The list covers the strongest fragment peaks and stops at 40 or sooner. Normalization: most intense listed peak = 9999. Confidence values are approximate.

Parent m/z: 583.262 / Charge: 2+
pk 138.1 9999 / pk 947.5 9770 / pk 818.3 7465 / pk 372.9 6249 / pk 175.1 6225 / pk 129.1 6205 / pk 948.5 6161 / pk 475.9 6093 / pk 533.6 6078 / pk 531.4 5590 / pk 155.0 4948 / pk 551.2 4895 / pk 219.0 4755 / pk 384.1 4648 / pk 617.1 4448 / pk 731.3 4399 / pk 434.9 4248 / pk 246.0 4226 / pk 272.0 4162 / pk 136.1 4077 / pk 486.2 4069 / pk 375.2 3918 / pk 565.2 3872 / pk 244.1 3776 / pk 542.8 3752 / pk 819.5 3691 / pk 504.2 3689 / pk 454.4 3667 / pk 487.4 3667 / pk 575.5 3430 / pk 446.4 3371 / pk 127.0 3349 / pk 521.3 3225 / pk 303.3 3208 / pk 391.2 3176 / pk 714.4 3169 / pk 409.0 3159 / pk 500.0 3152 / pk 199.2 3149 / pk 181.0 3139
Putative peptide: AM(+15.99)ESNLEEAR
Match probability: 99%
Lower-ranked matches: nothing close
Mods: oxidation on M2; Molecular formula: C45H76N14O20S; Calculated mass: 1164.5081 Da; Intensity explained: 34%; Bonds covered: 8 of 9
Ion assignments:
| m/z | ion |
|---|---|
| 947.5 | y8 |
| 818.3 | y7 |
| 175.1 | y1 |
| 948.5 | y8 isotope |
| 219.0 | b2 |
| 617.1 | y5 |
| 731.3 | y6 |
| 434.9 | b4 |
| 246.0 | y2 |
| 375.2 | y3 |
| 819.5 | y7 isotope |
| 504.2 | y4 |

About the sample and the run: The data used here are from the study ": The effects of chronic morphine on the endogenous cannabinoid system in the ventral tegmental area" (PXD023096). The sample derives from Rattus norvegicus. Experimental condition: strain: Sprague Dawley; material: ventral tegmental area tissue; extract: RIPA lysate, SDS-PAGE in-gel trypsin digest. Instrument for these spectra: Orbitrap Fusion Lumos. Fragment tolerance: 0.5 m/z.